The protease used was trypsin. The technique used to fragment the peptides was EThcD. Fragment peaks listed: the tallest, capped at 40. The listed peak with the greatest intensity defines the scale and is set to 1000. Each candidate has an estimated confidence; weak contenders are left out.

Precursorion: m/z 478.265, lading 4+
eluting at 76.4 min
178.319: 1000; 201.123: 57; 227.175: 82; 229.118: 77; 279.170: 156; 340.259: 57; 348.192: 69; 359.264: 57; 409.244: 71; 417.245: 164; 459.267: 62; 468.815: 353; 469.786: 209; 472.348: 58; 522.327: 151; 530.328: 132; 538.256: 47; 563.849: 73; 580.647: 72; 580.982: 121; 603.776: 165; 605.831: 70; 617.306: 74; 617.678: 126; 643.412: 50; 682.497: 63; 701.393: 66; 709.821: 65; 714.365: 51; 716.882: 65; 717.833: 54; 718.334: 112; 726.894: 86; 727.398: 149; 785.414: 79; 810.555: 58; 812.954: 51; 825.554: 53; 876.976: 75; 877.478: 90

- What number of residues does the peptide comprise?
  The peptide has 17 residues.

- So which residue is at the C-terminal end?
  R, arginine.

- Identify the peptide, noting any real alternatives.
  AVDRLEAIIKDDPDIAR, 0.99

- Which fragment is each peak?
  y9 3+: 348.192
c4: 459.267
c10 2+: 563.849
y15 3+: 580.647
y15 3+ isotope: 580.982
z11 2+: 605.831
c6: 701.393
z13 2+: 726.894
c13 2+: 727.398
y14 2+: 812.954
c16 2+: 876.976
c16 2+ isotope: 877.478

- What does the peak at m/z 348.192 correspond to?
  At m/z 348.192 the ion is y9 3+, which denotes the last 9 residues (IKDDPDIAR), charge 3+.

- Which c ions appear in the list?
  c4, c6, c10, c13 and c16.

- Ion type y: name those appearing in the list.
  y9, y14 and y15.